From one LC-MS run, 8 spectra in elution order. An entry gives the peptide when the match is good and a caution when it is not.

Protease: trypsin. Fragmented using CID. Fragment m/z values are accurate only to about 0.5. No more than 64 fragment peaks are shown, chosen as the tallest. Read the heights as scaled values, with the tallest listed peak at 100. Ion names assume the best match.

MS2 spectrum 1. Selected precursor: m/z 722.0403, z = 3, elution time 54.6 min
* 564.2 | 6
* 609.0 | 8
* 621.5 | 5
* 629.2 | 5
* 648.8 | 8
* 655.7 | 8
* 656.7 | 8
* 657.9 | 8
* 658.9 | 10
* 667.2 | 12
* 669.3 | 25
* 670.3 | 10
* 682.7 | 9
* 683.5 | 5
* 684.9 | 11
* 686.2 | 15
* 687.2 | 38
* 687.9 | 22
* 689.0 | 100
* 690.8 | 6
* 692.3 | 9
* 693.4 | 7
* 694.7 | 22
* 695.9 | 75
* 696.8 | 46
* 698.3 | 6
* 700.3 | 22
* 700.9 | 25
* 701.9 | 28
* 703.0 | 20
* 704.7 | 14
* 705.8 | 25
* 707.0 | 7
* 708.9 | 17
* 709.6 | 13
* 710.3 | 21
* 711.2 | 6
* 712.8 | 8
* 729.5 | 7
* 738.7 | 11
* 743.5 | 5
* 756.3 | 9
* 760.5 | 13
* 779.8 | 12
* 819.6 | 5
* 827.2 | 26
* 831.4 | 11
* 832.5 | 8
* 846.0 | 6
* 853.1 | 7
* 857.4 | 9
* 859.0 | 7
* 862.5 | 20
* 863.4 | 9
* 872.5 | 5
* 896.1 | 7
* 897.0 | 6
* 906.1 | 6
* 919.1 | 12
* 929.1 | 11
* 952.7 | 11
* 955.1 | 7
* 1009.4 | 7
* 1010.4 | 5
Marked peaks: 689.0 (y6) | 831.4 (y8) | 710.3 (y14 2+) | 738.7 (y15 2+) | 687.2 (b6)
First choice: C[Carbamidomethyl]ALVSRGDSGDTLAATQSLLK selected as M+1
How sure: 0.55

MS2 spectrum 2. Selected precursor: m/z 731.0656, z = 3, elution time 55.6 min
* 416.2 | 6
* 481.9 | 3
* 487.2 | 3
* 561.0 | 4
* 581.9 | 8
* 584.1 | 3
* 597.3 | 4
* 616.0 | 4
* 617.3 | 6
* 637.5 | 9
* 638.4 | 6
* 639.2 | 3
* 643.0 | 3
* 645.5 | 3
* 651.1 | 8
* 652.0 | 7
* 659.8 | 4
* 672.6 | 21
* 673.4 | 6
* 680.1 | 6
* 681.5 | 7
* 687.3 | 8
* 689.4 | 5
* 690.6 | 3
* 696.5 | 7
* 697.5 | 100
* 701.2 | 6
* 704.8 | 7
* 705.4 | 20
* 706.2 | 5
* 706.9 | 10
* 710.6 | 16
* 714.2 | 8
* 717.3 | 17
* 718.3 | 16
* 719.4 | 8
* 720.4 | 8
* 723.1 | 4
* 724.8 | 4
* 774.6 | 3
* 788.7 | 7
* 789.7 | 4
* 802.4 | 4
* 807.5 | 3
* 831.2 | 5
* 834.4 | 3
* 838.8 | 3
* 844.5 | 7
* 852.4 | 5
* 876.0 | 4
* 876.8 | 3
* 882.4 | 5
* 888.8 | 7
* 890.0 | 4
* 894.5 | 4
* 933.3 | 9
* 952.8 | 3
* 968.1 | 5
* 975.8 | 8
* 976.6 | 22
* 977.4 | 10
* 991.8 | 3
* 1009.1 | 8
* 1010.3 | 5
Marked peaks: 416.2 (y3) | 487.2 (y4) | 717.3 (y6) | 1009.1 (b18 2+) | 672.6 (b12-H2O 2+)
First choice: [Carbamidomethyl]-ILEAHQNVAQLSLTEAQLR
How sure: 0.65

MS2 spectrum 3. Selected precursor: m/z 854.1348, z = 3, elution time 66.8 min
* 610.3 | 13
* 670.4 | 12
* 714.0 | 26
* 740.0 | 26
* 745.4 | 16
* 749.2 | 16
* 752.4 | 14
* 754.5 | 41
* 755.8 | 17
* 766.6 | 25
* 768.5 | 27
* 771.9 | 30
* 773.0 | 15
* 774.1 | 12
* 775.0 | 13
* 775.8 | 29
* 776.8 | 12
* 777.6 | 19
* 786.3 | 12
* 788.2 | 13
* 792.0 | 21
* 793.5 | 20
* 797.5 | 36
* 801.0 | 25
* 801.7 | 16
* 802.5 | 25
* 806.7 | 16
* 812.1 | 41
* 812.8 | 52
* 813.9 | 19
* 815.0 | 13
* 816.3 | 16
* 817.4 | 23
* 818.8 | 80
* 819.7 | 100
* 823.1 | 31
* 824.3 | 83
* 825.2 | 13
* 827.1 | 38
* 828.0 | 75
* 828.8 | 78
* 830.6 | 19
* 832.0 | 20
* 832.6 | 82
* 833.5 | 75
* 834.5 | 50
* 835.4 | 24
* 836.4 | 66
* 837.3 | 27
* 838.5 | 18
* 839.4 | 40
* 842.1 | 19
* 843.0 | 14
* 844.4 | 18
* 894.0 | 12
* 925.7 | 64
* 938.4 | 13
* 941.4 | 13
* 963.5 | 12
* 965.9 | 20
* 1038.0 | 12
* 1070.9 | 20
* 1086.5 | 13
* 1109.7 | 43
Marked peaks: 965.9 (y17 2+) | 1070.9 (y19 2+) | 768.5 (b7) | 1038.0 (b19 2+) | 797.5 (y14 2+ or y21 3+)
First choice: LGYSPLHQAAQQGH[Carbamidomethyl]TDIVTLLLK
How sure: 0.20
Other possibilities: [Carbamidomethyl]-LGYSPLHQAAQQGHTDIVTLLLK 0.10

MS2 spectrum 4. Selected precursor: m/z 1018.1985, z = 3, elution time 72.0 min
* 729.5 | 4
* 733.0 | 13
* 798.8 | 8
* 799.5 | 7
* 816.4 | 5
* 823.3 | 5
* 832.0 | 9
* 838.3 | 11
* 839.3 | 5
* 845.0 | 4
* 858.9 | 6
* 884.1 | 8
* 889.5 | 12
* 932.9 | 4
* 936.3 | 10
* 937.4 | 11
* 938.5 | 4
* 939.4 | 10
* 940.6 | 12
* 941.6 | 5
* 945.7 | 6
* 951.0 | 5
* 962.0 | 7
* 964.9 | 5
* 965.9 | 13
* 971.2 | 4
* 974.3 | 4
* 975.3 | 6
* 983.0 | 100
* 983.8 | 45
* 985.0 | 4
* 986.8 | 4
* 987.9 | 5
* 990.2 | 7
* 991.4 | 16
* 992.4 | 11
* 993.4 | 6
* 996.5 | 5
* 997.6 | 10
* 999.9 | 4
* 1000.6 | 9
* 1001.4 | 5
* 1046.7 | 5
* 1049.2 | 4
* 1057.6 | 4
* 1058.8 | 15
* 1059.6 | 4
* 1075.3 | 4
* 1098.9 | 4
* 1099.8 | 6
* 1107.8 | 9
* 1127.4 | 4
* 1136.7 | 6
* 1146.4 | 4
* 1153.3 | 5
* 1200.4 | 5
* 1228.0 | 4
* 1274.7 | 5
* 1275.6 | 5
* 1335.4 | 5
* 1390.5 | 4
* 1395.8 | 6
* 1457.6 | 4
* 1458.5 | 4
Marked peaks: 838.3 (y7) | 939.4 (y8) | 1153.3 (y10) | 733.0 (y13 2+) | 832.0 (y15 2+) | 889.5 (y16 2+) | 1058.8 (y20 2+) | 936.3 (b7) | 1274.7 (b11) | 1000.6 (b18 2+) | 1107.8 (b20 2+) | 991.4 (b18-H2O 2+) | 937.4 (y17-NH3 2+ or y17-H2O 2+) | 965.9 (y18-NH3 2+ or y18-H2O 2+) | 839.3 (y7 iso1) | 1275.6 (b11 iso1)
First choice: VYIYLQRPAGIDPTPTLTLTGQDEFSR selected as M+1
How sure: 0.90

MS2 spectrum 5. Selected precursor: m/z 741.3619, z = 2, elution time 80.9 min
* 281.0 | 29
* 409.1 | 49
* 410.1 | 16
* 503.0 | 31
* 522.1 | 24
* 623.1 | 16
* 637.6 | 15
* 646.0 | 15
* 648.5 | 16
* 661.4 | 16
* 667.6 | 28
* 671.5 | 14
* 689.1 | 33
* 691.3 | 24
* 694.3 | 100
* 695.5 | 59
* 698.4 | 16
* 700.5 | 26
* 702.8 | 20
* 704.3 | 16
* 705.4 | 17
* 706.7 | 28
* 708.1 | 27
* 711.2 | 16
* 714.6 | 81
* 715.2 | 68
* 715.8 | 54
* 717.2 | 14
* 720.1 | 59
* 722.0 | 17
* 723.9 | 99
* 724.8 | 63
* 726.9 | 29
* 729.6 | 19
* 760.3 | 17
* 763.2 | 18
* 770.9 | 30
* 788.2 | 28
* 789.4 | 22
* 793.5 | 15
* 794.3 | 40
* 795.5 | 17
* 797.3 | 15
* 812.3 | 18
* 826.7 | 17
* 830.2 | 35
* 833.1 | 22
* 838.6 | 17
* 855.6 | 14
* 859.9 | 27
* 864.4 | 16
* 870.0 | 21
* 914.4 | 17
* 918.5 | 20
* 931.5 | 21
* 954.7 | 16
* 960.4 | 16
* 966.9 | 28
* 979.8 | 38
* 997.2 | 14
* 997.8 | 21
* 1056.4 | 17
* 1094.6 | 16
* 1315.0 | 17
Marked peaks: 409.1 (y3) | 522.1 (y4) | 623.1 (y5) | 694.3 (y6) | 793.5 (y7) | 503.0 (b4) | 689.1 (b5) | 788.2 (b6) | 960.4 (b8) | 760.3 (a6) | 410.1 (y3 iso1) | 695.5 (y6 iso1)
First choice: [Carbamidomethyl]-LGC[Carbamidomethyl]DWVATIFSR
How sure: 0.60

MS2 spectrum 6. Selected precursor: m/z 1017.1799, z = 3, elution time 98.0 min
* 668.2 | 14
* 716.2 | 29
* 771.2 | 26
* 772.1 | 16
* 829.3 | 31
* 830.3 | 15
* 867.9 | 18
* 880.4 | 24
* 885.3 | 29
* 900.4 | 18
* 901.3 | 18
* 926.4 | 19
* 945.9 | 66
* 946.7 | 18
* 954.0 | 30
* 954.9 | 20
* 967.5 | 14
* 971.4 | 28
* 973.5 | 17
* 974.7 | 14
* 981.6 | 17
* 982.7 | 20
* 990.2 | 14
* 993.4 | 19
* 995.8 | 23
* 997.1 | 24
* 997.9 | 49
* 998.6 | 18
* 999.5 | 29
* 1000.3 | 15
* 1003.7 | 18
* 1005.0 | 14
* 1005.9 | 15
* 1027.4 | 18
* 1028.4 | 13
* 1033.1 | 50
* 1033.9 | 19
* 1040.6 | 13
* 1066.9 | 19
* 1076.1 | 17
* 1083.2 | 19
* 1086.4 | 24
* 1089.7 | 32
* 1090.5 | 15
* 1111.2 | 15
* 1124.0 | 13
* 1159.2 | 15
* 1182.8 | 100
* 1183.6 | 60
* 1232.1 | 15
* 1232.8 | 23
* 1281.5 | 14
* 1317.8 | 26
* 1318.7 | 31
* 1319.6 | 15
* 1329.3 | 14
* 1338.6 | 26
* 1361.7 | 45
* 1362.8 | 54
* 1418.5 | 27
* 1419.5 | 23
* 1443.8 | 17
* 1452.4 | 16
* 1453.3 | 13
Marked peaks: 716.2 (y6) | 829.3 (y7) | 900.4 (y8) | 971.4 (y9) | 1086.4 (y10) | 954.0 (y18 2+) | 997.9 (y19 2+) | 1033.1 (y20 2+) | 1089.7 (y21 2+) | 1182.8 (y23 2+) | 1232.1 (y24 2+) | 1361.7 (y27 2+) | 1111.2 (b23 2+) | 1281.5 (b26 2+) | 668.2 (b7-H2O) | 830.3 (y7 iso1)
First choice: LTLSGDVGELASGDLGLDDLDAALNNLEVK + a sodium ion in place of a proton (+21.982 Da) (site open)
How sure: 0.90

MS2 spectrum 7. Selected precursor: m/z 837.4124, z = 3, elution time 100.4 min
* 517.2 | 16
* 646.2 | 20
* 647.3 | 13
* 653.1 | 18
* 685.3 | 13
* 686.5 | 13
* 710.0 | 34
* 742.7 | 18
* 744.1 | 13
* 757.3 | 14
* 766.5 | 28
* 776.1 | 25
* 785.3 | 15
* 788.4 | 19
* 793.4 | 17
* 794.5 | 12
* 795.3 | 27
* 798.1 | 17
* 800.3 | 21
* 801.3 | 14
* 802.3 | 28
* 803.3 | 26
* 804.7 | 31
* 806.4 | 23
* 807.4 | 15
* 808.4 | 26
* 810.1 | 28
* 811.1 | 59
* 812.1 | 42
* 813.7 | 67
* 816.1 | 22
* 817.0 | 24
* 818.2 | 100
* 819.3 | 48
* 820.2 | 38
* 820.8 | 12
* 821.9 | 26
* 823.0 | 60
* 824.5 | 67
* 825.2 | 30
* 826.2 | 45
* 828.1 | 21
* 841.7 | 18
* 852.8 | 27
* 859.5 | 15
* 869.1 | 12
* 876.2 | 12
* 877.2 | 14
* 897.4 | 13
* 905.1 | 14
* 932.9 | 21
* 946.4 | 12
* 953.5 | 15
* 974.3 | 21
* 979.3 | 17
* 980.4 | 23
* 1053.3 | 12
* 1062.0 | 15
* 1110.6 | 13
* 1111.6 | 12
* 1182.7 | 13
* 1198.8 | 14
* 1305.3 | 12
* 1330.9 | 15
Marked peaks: no assignments
First choice: no reliable match

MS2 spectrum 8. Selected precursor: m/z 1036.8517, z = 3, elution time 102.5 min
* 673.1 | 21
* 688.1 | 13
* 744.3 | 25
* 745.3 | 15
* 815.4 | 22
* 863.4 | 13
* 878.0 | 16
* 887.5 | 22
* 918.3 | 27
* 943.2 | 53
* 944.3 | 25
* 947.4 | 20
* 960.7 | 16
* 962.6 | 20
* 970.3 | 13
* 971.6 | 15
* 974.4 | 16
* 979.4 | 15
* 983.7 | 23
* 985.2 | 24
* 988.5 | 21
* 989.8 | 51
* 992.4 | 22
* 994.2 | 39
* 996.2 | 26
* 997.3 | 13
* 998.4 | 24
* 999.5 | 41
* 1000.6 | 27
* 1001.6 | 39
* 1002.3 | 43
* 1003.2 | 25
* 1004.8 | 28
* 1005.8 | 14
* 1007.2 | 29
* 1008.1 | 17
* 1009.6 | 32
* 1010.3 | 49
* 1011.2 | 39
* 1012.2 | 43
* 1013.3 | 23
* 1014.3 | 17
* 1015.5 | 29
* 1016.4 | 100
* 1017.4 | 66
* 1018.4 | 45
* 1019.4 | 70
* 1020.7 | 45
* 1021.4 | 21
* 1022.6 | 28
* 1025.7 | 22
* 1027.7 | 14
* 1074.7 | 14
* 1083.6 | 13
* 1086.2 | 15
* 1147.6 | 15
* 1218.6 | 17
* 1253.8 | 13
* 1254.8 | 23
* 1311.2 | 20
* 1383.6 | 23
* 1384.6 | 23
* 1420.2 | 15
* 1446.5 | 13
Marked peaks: 744.3 (y8) | 815.4 (y9) | 943.2 (y11) | 863.4 (y18 2+) | 1012.2 (y21 2+) | 1383.6 (b12) | 970.3 (b17 2+) | 1083.6 (b19 2+) | 1147.6 (b21 2+) | 1218.6 (b23 2+) | 1446.5 (b28 2+) | 944.3 (y11 iso1) | 1384.6 (b12 iso1)
First choice: [Carbamidomethyl]-GTEWVDPEDPTVIAENELLGAAAAIEAAAK
How sure: 0.40